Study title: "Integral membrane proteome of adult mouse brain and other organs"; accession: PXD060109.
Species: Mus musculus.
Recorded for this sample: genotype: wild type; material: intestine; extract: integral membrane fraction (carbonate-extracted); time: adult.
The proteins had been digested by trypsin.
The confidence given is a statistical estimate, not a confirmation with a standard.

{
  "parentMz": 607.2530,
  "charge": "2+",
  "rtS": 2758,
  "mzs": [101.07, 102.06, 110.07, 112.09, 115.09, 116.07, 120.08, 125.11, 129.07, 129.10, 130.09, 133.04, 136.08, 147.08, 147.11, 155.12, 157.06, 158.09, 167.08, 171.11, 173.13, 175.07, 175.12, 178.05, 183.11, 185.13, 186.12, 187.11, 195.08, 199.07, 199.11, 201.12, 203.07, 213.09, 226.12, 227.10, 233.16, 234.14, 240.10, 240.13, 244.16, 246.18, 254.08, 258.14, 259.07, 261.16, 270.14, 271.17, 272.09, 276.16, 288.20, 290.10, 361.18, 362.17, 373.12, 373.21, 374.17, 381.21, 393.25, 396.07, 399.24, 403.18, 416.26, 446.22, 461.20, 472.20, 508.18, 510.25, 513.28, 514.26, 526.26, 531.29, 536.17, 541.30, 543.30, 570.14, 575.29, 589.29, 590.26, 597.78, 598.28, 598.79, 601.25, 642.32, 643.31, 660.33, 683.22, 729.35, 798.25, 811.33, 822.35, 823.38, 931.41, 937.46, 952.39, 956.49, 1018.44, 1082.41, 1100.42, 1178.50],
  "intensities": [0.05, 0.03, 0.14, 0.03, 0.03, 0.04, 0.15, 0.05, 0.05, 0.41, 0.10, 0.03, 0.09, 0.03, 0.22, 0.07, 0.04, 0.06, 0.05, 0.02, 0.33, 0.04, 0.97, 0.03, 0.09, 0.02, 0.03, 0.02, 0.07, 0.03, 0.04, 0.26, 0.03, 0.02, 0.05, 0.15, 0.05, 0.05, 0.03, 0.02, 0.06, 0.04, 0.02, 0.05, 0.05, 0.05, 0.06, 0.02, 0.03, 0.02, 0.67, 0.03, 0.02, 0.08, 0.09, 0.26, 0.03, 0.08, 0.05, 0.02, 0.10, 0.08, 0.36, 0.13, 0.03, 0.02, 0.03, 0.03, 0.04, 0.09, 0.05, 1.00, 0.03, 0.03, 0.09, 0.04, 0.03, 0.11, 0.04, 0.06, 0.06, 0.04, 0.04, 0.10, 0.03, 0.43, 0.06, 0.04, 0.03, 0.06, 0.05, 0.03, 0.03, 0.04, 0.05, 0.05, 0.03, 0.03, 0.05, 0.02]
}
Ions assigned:
- y1, 175.12
- y2, 288.20
- y3, 416.26
- y4, 531.29
- y5, 660.33
- y6, 811.33
- y9, 1100.42
- b2, 201.12
- b4, 403.18
- b6, 683.22
- b7, 798.25
- y1-NH3, 158.09
- y2-NH3, 271.17
- y3-NH3, 399.24
- y4-H2O, 513.28
- y4-NH3, 514.26
- y5-H2O, 642.32
- y5-NH3, 643.31
- y9-H2O, 1082.41
- b2-H2O, 183.11
- b3-H2O, 270.14
- a2, 173.13
- internal SS-CO, 147.08
- internal SS-H2O, 157.06
- internal SS, 175.07
- internal SD, 203.07
- internal SSD-H2O, 272.09
- internal SSD, 290.10
- internal DC[Trioxidation]E, 396.07
- immonium Q, 101.07
- immonium E, 102.06
- immonium R-NH3, 112.09
Candidate: LSSDC[Trioxidation]EDQIR
How sure: 90%
Modifications: trioxidation on C5; Formula: C45H76N14O23S; Calculated monoisotopic mass: 1212.4928 Da; Precursor mass error: -1.2 ppm; Bond coverage: 8 of 9; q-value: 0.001; Protein's organism: Mus musculus; Precursor neutral mass: 1212.491 Da; Residues whose order the peaks leave open: S3-D4